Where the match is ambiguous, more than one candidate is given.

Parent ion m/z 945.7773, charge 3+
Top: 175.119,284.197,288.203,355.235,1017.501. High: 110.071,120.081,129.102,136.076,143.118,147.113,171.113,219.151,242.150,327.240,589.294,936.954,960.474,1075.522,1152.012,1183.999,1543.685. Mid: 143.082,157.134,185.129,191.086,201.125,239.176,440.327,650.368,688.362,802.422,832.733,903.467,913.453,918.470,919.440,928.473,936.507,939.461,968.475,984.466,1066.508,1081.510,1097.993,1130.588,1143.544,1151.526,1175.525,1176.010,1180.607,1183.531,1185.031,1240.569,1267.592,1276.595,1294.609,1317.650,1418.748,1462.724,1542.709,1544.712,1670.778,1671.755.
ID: GLLALGDYM[Oxidation]NVQCHACIGGTNVGEDIR - 0.90
Formula: C118H191N35O40S3
Precursor mass error: -1.7 ppm
Cleavages seen: 11 of 26
From protein: Eukaryotic initiation factor 4A-III (EIF4A3, P38919)
Location: 125-151
Protein's organism: Homo sapiens
Order not shown by the fragments: G1-L2, L5-Q12, C13-C16, G19-N21, G23-D25
Labelled peaks:
- 110.071: immonium H
- 136.076: immonium Y
- 143.118: a2
- 157.134: LA-CO internal
- 171.113: b2
- 175.119: y1
- 185.129: LA internal
- 242.150: ALG internal
- 284.197: b3
- 288.203: y2
- 327.240: a4
- 355.235: b4
- 589.294: y5
- 688.362: y6
- 960.474: y9
- 1017.501: y10
- 1130.588: y11
- 1176.010: y22-NH3^2+
- 1544.712: y15

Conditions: The sample material stems from Homo sapiens. Sample conditions: material: integrin adhesion complexes from keratinocytes; time: 72 h culture; extract: DTBP-crosslinked integrin adhesion complex isolation, in-gel trypsin digestion. Protease for the digest: trypsin. The data come from Q Exactive HF.